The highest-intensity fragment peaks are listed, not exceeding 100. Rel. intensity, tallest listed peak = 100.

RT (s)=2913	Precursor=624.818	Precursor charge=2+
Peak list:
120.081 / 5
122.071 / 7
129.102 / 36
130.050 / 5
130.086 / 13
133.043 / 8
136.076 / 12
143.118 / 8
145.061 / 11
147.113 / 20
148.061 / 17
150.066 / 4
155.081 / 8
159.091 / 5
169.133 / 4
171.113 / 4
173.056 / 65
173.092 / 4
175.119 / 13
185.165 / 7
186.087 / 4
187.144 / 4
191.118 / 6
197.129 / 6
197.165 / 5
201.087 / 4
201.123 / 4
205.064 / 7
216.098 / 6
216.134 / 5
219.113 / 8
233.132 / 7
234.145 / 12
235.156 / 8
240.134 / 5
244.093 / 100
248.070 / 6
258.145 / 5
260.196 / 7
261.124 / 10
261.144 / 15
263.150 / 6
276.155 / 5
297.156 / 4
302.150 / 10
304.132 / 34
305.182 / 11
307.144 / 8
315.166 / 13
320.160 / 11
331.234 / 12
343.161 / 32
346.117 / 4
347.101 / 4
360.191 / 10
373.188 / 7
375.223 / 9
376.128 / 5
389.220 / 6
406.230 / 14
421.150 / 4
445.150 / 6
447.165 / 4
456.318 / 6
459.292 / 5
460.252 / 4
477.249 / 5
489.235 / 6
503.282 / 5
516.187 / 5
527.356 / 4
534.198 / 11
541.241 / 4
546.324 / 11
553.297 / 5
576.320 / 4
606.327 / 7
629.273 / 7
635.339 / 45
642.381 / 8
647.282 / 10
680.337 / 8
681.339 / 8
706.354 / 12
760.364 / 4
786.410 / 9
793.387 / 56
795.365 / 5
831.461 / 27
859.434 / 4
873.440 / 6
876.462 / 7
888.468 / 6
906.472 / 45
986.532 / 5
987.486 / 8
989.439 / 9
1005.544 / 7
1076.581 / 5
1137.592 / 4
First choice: [Carbamyl]-EAVLSC[Carbamidomethyl]SQALK (near certain, 99%)
Modified residues: carbamylation on the N-terminus and carbamidomethylation on C6; Calculated mass: 1247.6180 Da; Matched intensity: 47%; Bond coverage: 10 of 10; Protein match: Superkiller complex protein 3 (SKIC3, Q6PGP7); Residues: 324-334; Taxon: Homo sapiens; Stretches of unproven order: none
Assigned peaks:
  129.102 y1-H2O
  130.086 y1-NH3
  133.043 imm. C(cam)
  143.118 int(AV-CO)
  145.061 a1
  147.113 y1
  171.113 int(AV)
  173.056 b1
  201.123 int(LS)
  216.098 a2
  244.093 b2
  248.070 int(SC[Carbamidomethyl])
  260.196 y2
  315.166 a3
  331.234 y3
  343.161 b3
  376.128 int(C[Carbamidomethyl]SQ)
  447.165 int(C[Carbamidomethyl]SQA)
  459.292 y4
  546.324 y5
  706.354 y6
  793.387 y7
  888.468 y8-H2O
  906.472 y8
  989.439 b9
  1005.544 y9
  1076.581 y10

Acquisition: Sample organism: Homo sapiens. Proteins were subjected to digestion with trypsin. Spectra were acquired by HCD fragmentation.